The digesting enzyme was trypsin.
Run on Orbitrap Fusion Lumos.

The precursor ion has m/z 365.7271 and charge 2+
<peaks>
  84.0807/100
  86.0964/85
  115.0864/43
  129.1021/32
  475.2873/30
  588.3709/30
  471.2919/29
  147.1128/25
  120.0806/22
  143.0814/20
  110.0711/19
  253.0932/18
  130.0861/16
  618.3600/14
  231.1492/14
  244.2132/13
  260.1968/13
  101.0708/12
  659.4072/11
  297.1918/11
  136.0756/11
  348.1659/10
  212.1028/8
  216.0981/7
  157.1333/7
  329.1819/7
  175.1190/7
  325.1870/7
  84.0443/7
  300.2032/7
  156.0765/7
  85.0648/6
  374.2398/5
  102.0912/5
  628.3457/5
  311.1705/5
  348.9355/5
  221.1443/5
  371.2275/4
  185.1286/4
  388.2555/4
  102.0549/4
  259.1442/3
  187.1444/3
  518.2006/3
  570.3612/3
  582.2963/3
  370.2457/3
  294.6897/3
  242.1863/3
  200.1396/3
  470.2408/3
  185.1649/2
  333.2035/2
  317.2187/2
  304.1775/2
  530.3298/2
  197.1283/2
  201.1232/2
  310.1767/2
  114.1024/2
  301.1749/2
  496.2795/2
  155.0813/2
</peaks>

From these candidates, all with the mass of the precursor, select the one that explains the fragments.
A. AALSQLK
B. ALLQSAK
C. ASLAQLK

Answer: A
Looking at matched b and y ions, we get 8 for A, 3 for B and 4 for C.

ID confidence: 99%
Matched peaks: 84.0443 [imm. Q-NH3]; 84.0807 [imm. K-NH3]; 86.0964 [imm. L/I]; 101.0708 [imm. Q]; 115.0864 [a2]; 129.1021 [y1-H2O]; 130.0861 [y1-NH3]; 143.0814 [b2]; 147.1128 [y1]; 242.1863 [y2-H2O]; 260.1968 [y2]; 294.6897 [y5++]; 311.1705 [int(LSQ-H2O)]; 325.1870 [b4-H2O]; 329.1819 [int(LSQ)]; 370.2457 [y3-H2O]; 371.2275 [y3-NH3]; 388.2555 [y3]; 475.2873 [y4]; 570.3612 [y5-H2O]; 588.3709 [y5]; 659.4072 [y6]